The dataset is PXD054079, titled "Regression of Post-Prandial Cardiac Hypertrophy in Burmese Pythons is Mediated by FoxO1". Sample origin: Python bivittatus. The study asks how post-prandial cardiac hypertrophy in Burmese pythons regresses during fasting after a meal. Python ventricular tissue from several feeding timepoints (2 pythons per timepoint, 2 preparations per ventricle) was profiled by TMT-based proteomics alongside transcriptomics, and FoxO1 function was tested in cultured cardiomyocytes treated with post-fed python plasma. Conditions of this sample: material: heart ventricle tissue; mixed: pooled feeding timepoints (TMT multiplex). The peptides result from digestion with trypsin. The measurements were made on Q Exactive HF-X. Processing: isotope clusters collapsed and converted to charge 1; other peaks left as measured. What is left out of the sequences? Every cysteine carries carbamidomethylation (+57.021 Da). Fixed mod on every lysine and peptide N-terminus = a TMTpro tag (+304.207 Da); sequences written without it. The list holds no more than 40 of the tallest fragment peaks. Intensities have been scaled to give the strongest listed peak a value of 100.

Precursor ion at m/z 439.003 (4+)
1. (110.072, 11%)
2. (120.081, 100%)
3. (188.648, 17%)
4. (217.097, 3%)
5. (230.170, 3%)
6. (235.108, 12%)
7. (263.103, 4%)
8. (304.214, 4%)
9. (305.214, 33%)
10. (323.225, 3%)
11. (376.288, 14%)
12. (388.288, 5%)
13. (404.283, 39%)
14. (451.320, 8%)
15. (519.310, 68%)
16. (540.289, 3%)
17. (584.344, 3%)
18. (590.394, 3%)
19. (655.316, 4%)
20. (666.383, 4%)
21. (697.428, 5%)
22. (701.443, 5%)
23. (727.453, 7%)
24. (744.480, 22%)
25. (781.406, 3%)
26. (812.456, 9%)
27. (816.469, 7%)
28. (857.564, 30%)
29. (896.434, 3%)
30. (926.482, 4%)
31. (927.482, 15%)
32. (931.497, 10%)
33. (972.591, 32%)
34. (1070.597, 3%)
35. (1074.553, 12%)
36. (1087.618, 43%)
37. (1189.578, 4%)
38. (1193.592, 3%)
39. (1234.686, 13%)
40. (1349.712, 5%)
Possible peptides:
- VDFDDIHRK, probability 99%
PTMs: only the fixed ones | Elemental formula: C66[13C]14H127N17[15N]4O22 | Monoisotopic mass: 1751.9816 Da | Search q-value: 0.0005 | Neutral mass: 1751.983 Da
Fragment annotation: 451.320 (y1+); 304.214 (y2++); 744.480 (y3+); 857.564 (y4+); 972.591 (y5+); 1087.618 (y6+); 1234.686 (y7+); 1349.712 (y8+); 404.283 (b1+); 519.310 (b2+); 666.383 (b3+); 781.406 (b4+); 896.434 (b5+); 590.394 (y2-NH3+); 727.453 (y3-NH3+); 1070.597 (y6-NH3+); 376.288 (a1+); 235.108 (internal-DF-CO); 263.103 (internal-DF); 110.072 (imm(H)); 120.081 (imm(F)); 305.214 (tag ion)